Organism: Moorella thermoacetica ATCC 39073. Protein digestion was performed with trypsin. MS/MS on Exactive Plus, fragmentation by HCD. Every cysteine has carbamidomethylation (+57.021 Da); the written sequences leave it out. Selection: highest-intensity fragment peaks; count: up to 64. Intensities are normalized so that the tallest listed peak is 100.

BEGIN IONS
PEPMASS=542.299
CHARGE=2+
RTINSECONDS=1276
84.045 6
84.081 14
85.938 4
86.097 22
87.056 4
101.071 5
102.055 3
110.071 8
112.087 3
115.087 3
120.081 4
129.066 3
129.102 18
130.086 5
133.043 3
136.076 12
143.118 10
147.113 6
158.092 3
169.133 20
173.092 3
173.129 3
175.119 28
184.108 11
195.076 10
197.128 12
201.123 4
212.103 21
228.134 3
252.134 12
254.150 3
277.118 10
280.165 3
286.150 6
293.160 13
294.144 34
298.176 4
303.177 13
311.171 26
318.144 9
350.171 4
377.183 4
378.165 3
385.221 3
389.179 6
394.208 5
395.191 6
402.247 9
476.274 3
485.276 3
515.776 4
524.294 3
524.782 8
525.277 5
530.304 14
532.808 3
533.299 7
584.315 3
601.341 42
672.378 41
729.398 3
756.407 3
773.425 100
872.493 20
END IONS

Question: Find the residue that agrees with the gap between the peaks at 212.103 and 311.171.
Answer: A gap of 99.068 fits valine (V), residue mass 99.068.

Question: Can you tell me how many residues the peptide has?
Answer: The peptide is 10 residues long.

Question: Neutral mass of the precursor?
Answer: Evaluating 2 × (m/z − 1.00728) gives 1082.583 Da.

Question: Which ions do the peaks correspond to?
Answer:
- y_1, 175.12
- y_2, 303.18
- y_3, 402.25
- y_4, 530.30
- y_5, 601.34
- y_6, 672.38
- y_7, 773.43
- y_8, 872.49
- y_9++, 485.28
- b_2, 212.10
- b_3, 311.17
- y_1-NH3, 158.09
- y_2-NH3, 286.15
- y_3-NH3, 385.22
- y_5-NH3, 584.32
- y_9-H2O++, 476.27
- b_2-NH3, 195.08
- b_3-H2O, 293.16
- b_3-NH3, 294.14
- b_4-H2O, 394.21
- b_4-NH3, 395.19
- a_1, 87.06
- a_2, 184.11
- PV-CO internal, 169.13
- TA internal, 173.09
- VT-CO internal, 173.13
- PV internal, 197.13
- VT internal, 201.12
- QV internal, 228.13
- PVT-H2O internal, 280.17
- PVT internal, 298.18
- imm(Q-NH3), 84.05
- imm(Q), 101.07
- imm(R-NH3), 112.09

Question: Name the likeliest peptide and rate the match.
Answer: NPVTAAQVQR (confidence 99%)